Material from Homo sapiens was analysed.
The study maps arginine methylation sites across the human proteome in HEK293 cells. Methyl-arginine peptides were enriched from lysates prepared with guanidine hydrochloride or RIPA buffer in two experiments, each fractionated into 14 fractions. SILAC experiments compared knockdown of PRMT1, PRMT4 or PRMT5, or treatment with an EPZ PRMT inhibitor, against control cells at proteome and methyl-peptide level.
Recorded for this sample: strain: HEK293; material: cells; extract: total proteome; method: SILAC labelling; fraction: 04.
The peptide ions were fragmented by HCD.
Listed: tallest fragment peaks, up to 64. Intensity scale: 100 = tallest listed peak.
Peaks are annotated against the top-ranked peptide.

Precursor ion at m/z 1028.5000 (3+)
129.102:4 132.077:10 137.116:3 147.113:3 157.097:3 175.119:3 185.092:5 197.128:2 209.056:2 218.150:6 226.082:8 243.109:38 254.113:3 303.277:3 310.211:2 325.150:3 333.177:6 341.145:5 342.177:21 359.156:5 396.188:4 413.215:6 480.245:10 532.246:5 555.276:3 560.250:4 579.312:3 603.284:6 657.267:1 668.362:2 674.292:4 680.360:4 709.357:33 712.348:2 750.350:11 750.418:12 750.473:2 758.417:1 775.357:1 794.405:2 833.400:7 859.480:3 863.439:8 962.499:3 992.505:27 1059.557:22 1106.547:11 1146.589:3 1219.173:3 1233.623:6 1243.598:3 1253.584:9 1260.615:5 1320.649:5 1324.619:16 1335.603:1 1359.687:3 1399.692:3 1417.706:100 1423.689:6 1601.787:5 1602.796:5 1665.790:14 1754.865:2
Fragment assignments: y1 +K at 147.113, y2 +A at 218.150, y3 +D at 333.177, y4 +F at 480.245, y5 +V at 579.312, y6 +T at 680.360, y7 +N at 794.405, y9 +PT at 992.505, y10 +N at 1106.547, y11 +M(+15.99) at 1253.584, y12 +A at 1324.619, y13 +V at 1423.689, y13 2+ at 712.348, y15 +NQ at 1665.790, y15 2+ at 833.400, y1-H2O at 129.102, y12-CH4SO at 1260.615, y13-CH4SO at 1359.687, y15-CH4SO at 1601.787, internal-NQV at 342.177, internal-NQVA at 413.215, y15-CH4SO isotope at 1602.796
Leading candidate: FTDTERLIGDAAKNQVAM(+15.99)NPTNTVFDAK
Reliability: 90%
Modifications: oxidation on M18
Molecular formula: C132H211N37O46S
Error: -8.0 ppm
Protein: Heat shock cognate 71 kDa protein (HSPA8, P11142)
Taxon: Homo sapiens
Observed mass: 3082.478 Da
Order not shown by the fragments: F1-K13, N14-Q15, P20-T21